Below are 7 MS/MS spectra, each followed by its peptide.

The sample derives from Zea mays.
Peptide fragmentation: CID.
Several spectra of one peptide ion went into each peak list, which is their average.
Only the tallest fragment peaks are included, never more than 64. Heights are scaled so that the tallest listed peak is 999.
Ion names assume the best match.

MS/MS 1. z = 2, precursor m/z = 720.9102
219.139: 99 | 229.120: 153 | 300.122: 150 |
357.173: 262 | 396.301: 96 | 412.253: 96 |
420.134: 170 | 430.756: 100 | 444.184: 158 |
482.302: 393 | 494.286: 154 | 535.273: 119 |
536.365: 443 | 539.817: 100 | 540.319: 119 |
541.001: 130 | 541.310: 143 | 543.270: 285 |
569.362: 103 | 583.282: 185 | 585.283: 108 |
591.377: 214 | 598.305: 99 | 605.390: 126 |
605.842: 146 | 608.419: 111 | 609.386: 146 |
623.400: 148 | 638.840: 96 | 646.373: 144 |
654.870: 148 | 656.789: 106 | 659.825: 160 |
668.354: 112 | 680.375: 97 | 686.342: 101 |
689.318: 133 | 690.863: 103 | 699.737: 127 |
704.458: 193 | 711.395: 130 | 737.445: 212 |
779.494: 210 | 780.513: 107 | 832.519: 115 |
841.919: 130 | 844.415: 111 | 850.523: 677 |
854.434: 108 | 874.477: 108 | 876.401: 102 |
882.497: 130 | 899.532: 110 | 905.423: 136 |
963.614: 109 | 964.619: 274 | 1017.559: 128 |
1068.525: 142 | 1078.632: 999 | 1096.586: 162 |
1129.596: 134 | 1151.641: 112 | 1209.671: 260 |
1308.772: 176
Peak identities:
- b_11, 1078.63
- b_9, 850.52
- b_5, 536.37
- internal-GALD, 357.17
- b_12, 1209.67
- b_8, 779.49
- b_7-18, 704.46
- b_6, 623.40
- internal-PLVLSV, 609.39
- y_9, 905.42
- b_6-18, 605.39
- b_9-18, 832.52
- b_10, 963.61
Assignment: IPLVLSVGALDMVN
Match confidence: very strong
Formula: C65H113N15O19S
Monoisotopic mass: 1439.8058 Da

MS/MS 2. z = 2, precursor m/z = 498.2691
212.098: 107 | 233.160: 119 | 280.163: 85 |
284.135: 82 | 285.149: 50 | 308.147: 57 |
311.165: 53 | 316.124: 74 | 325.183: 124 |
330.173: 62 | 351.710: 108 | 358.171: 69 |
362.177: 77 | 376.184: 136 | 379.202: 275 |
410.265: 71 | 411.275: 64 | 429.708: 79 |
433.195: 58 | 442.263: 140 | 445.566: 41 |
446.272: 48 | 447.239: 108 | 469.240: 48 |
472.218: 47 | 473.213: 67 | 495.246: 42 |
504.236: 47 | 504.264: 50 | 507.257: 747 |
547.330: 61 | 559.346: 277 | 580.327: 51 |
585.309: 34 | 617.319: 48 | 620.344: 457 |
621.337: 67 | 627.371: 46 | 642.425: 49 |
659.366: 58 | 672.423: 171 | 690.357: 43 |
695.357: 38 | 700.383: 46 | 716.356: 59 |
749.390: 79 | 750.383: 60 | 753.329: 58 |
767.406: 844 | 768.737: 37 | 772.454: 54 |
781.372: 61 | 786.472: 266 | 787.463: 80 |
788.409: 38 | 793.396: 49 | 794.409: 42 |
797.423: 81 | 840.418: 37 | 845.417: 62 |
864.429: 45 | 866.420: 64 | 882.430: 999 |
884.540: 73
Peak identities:
- y_7, 882.43
- y_6, 767.41
- y_4, 507.26
- y_5, 620.34
- y_3, 379.20
- b_3, 376.18
- y_3-17, 362.18
- b_3-18, 358.17
- y_5+i, 621.34
- y_6-17, 750.38
- b_5, 617.32
- internal-DFIQ, 504.24
- y_7-18, 864.43
Assignment: LDFIQGFR
Match confidence: very strong
Formula: C47H70N12O12
Monoisotopic mass: 994.5236 Da

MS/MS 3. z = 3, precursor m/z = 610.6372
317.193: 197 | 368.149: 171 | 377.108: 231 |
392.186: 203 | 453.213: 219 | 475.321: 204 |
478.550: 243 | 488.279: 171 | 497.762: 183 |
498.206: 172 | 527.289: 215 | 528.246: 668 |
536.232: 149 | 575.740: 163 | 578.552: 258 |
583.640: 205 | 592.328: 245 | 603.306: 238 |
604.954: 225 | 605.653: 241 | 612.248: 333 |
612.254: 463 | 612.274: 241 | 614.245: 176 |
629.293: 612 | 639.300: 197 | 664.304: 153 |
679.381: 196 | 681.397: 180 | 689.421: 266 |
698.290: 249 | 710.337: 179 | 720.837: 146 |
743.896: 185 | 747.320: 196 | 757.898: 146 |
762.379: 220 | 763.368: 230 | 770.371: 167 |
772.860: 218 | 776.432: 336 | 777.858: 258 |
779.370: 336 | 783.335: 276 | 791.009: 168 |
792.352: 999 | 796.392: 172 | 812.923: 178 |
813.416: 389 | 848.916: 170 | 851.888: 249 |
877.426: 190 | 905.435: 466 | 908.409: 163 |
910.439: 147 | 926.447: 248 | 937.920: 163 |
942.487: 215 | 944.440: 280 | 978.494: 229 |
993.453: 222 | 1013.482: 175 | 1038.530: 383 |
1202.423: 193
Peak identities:
- y_6, 792.35
- y_4, 528.25
- y_5, 629.29
- y_7, 905.44
- b_8, 1038.53
- y_12(2+), 777.86
- y_5-17, 612.27
- p-17(3+), 604.95
- b_6, 762.38
- internal-THE, 368.15
- b_7-17, 908.41
- y_11(2+), 720.84
Assignment: KFNVSWYLYTHESR
Match confidence: very strong
Formula: C86H120N22O23
Monoisotopic mass: 1828.8897 Da

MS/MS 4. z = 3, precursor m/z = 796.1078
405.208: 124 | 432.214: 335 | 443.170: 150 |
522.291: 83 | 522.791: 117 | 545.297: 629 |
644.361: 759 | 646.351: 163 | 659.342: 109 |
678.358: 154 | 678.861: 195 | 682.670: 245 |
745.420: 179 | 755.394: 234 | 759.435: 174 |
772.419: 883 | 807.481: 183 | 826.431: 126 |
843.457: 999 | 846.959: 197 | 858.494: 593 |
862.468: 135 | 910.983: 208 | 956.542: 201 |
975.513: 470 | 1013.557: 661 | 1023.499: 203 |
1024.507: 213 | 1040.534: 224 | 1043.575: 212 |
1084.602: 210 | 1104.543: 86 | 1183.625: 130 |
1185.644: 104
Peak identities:
- y_7, 843.46
- y_6, 772.42
- y_5, 644.36
- y_9, 1013.56
- y_4, 545.30
- b_8, 858.49
- y_3, 432.21
- y_6-17, 755.39
- b_11, 1043.58
- y_10, 1084.60
- y_8, 956.54
- b_7, 759.44
- b_6, 646.35
- y_18-17(2+), 862.47
- b_13-18, 1183.63
- y_7-17, 826.43
- b_4, 405.21
- y_11, 1185.64
Assignment: LFGSIQLVGGAASTAGLAQVLEQR
Match confidence: very strong
Formula: C105H176N30O33
Monoisotopic mass: 2385.3016 Da

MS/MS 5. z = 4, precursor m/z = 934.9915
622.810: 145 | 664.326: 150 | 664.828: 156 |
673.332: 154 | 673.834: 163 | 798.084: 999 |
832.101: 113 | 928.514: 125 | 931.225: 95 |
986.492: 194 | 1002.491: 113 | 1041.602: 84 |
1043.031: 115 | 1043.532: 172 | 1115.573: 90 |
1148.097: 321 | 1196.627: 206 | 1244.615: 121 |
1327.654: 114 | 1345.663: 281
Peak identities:
- y_21(3+), 798.08
- y_20(2+), 1148.10
- b_12, 1345.66
- y_21(2+), 1196.63
- y_17(2+), 986.49
- y_18(2+)+i, 1043.53
- b_12(2+)+i, 673.83
- b_12-18(2+)+i, 664.83
- b_12(2+), 673.33
- b_12-18(2+), 664.33
- b_11(2+), 622.81
- y_8, 928.51
- b_11, 1244.62
- y_18(2+), 1043.03
- b_12-18, 1327.65
- b_9, 1002.49
- b_10, 1115.57
- y_9, 1041.60
Assignment: IFEFLHGSALETPPIITGENC[Carbamidomethyl]QQILTVLLHSMK
Match confidence: strong
Formula: C169H270N42O49S2
Monoisotopic mass: 3735.9368 Da

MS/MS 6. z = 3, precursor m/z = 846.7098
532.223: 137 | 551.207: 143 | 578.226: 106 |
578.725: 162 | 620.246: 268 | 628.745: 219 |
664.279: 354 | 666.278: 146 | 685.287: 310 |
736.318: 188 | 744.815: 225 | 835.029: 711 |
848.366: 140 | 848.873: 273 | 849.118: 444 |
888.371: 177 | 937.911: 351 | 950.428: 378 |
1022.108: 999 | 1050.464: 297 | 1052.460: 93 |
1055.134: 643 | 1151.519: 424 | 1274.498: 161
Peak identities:
- y_10, 1151.52
- b_19(2+), 937.91
- b_14-18(2+), 685.29
- y_9, 1050.46
- b_15(2+), 744.82
- b_13-18(2+), 628.75
- b_18(2+), 888.37
- b_13, 1274.50
- y_4, 551.21
- b_12-18(2+), 578.23
Assignment: HAGSDDEGTTTTTLTTGEVIDEC[Carbamidomethyl]K
Match confidence: strong
Formula: C101H164N28O46S
Monoisotopic mass: 2537.1075 Da

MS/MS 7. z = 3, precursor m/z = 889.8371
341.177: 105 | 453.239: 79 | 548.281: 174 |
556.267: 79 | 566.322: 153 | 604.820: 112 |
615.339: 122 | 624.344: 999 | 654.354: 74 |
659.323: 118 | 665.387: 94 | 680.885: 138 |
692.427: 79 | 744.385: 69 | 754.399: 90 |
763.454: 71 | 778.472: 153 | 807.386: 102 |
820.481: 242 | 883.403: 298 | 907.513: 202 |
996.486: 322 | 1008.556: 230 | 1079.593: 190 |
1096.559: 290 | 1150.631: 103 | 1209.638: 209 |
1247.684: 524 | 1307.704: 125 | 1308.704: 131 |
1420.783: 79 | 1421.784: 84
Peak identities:
- y_13(2+), 624.34
- y_13, 1247.68
- y_8, 820.48
- y_10, 1008.56
- y_9, 907.51
- y_11, 1079.59
- internal-PGLNAI, 566.32
- b_8, 778.47
- y_14(2+), 680.89
- b_13+i, 1308.70
- b_13, 1307.70
- y_13-18(2+), 615.34
- internal-PAAT, 341.18
- y_12, 1150.63
- b_7, 665.39
- b_14+i, 1421.78
- internal-PGLNA, 453.24
- b_14, 1420.78
- y_6, 692.43
- y_7, 763.45
Assignment: IVPGLNAISDDIVIPAATSGAVVYLAK
Match confidence: strong
Formula: C122H203N29O37
Monoisotopic mass: 2666.4895 Da